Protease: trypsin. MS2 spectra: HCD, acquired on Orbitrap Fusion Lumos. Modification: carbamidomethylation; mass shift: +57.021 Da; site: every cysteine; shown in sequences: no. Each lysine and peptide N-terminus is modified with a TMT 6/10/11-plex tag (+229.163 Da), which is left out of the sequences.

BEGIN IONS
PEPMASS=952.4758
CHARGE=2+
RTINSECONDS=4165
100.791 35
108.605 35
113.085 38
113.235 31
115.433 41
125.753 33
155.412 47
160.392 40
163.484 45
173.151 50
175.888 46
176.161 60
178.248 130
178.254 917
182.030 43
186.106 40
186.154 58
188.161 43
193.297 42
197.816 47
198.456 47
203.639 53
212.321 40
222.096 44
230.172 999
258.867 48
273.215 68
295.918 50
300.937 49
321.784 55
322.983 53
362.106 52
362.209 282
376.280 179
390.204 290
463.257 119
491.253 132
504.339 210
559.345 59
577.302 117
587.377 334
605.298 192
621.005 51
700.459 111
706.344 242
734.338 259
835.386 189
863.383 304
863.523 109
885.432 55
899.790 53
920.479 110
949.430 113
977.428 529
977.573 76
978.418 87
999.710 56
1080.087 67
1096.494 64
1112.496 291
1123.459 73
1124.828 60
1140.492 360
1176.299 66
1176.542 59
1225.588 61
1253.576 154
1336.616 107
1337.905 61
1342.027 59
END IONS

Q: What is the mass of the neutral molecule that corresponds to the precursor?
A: From (m/z − 1.00728) × 2 we get 1902.937 Da.

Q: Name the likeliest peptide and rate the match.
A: CTNEENYLM[Oxidation]QK
Probability: 0.99

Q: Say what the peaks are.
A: 230.172 intact tag, 362.209 a1, 376.280 y1, 390.204 b1, 463.257 a2, 491.253 b2, 504.339 y2, 577.302 a3, 587.377 y3-CH4SO, 605.298 b3, 700.459 y4-CH4SO, 706.344 a4, 734.338 b4, 835.386 a5, 863.383 b5, 863.523 y5-CH4SO, 920.479 prec-CH4SO++, 949.430 a6, 977.428 b6, 977.573 y6-CH4SO, 1112.496 a7, 1123.459 b7-NH3, 1140.492 b7, 1225.588 a8, 1253.576 b8, 1336.616 b9-CH4SO